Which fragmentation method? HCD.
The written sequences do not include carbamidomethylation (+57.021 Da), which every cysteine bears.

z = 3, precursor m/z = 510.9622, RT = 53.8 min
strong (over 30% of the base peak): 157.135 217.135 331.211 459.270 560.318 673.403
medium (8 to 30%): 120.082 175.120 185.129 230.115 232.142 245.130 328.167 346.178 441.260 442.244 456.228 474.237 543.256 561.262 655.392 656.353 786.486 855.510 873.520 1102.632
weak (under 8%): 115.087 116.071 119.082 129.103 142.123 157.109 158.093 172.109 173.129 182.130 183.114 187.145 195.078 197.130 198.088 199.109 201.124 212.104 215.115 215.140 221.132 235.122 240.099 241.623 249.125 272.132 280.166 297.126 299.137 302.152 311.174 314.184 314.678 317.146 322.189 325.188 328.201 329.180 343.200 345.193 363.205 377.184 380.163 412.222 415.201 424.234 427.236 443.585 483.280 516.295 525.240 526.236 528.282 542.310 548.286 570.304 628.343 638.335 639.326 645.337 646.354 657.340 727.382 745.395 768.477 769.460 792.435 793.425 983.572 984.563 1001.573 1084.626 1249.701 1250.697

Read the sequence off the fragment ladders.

A neutral mass of 1529.865 Da follows from the precursor at m/z 510.9622 with charge 3+.

The y-ion series, read from the C-terminus, with a start of 19.018 (water plus a proton):
y1 175.120: +156.102 = R
y2 232.142: +57.022 = G
y3 331.211: +99.069 = V
y4 459.270: +128.059 = Q
y5 560.318: +101.048 = T
y6 673.403: +113.085 = L/I
y7 786.486: +113.083 = L/I
y8 873.520: +87.034 = S
y9 1001.573: +128.053 = Q
y10 1102.632: +101.059 = T
y11 1249.701: +147.069 = F
MH+ minus the last y ion: 281.17 = a gap, left open

b ions read from the N-terminal end; the starting point is a proton (1.007):
b2 185.129: +184.122 = a mass that would fit A + L/I
b? 745.395: +560.266 = a gap, left open

From b 185.129, y 1249.701 and the neutral mass: 97.05 = P

Combined: [184.122]PFTQSLLTQVGR. These steps give only the mass of each gap. Read L as L or I.

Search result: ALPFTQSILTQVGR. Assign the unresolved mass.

AL accounts for the 184.122 gap (calc. 184.121).
Calculated mass 1529.857 Da; observed 1529.865 Da.

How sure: very strong
Peak labels:
560.318 → y5
673.403 → y6
157.135 → a2
217.135 → PF-CO internal
331.211 → y3
459.270 → y4
245.130 → PF internal
655.392 → y6-H2O
230.115 → TQ internal
232.142 → y2
328.167 → PFT-H2O internal
175.120 → y1
873.520 → y8
855.510 → y8-H2O
185.129 → b2
474.237 → PFTQ internal
346.178 → PFT internal
442.244 → y4-NH3
786.486 → y7
120.082 → F immonium
1102.632 → y10
441.260 → y4-H2O
158.093 → y1-NH3
299.137 → TQS-H2O internal
221.132 → FT-CO internal
215.115 → y2-NH3
249.125 → FT internal
314.184 → y3-NH3
215.140 → LT internal
768.477 → y7-H2O
212.104 → TQ-H2O internal
173.129 → SI-CO internal
1001.573 → y9
325.188 → LTQ-H2O internal
328.201 → y6-H2O 2+
187.145 → LT-CO internal
542.310 → y5-H2O
197.130 → LT-H2O internal
317.146 → TQS internal
745.395 → b7
1084.626 → y10-H2O
727.382 → b7-H2O
983.572 → y9-H2O
1250.697 → y11 isotope
183.114 → SI-H2O internal
377.184 → FTQ internal
1249.701 → y11
769.460 → y7-NH3
343.200 → LTQ internal
201.124 → SI internal
157.109 → y1-H2O